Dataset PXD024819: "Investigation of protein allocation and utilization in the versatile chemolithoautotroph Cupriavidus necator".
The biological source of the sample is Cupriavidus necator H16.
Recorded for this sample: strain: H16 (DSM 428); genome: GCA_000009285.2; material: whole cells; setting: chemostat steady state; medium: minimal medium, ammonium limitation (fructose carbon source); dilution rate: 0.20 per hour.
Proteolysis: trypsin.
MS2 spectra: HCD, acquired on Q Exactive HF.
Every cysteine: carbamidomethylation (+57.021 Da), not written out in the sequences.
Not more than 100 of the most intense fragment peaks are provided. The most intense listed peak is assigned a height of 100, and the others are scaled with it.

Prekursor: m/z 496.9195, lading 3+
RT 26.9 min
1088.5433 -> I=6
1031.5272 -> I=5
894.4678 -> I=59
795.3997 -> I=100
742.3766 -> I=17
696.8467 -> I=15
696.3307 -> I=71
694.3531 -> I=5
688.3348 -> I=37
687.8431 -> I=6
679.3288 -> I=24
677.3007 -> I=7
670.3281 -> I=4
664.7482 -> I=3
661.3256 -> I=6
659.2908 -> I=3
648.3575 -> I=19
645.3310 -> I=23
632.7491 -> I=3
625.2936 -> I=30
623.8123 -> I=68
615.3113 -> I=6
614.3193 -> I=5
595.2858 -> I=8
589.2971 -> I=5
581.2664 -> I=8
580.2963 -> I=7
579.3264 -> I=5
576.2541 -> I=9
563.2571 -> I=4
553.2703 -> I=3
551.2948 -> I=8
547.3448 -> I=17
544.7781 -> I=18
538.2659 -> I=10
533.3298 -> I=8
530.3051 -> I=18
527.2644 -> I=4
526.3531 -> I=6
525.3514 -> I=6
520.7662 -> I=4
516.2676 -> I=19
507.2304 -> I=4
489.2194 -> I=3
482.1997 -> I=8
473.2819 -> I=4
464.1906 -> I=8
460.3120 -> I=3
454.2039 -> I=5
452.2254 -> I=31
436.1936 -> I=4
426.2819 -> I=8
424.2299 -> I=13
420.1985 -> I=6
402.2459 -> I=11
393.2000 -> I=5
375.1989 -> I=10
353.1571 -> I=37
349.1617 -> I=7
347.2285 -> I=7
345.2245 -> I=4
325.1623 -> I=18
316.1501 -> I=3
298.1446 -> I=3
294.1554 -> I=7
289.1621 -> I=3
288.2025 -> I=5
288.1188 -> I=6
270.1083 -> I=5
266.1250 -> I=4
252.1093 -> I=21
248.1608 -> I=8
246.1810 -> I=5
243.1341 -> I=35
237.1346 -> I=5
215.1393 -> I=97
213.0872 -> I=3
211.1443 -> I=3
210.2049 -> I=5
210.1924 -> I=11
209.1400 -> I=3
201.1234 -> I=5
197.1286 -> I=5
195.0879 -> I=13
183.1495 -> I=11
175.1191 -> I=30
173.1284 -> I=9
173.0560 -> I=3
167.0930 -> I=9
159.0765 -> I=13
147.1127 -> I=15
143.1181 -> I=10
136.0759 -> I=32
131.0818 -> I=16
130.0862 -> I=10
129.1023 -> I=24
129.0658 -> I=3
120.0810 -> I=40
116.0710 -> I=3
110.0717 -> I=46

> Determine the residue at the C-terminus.
R (arginine).

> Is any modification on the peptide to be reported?
No modifications to list.

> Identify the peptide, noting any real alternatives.
LESAGHVVASYAER
Probability correct: 0.99

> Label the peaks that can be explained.
795.3997 y7; 215.1393 a2; 696.3307 y6; 623.8123 y12^2; 894.4678 y8; 110.0717 immonium H; 688.3348 y13^2; 353.1571 int. SAGH; 243.1341 b2; 136.0759 immonium Y; 175.1191 y1; 625.2936 y5; 679.3288 y13-H2O^2; 516.2676 y9^2; 544.7781 y10^2; 131.0818 int. SA-CO; 159.0765 int. SA; 195.0879 int. GH; 538.2659 y4; 375.1989 y3; 167.0930 int. GH-CO; 595.2858 b6; 294.1554 int. GHV; 580.2963 y11^2; 1088.5433 y10; 288.1188 int. ESA; 270.1083 int. ESA-H2O; 237.1346 int. HV; 1031.5272 y9; 694.3531 b7; 266.1250 int. AGH; 298.1446 b6^2; 209.1400 int. HV-CO; 129.0658 int. AG
Probably mixed in: KQEIDAGVDGALNR, 3+, precursor 495.93. Ions: 289.1621 y2; 402.2459 y3; 473.2819 y4; 530.3051 y5; 614.3193 b5; 645.3310 y6; 742.3766 b7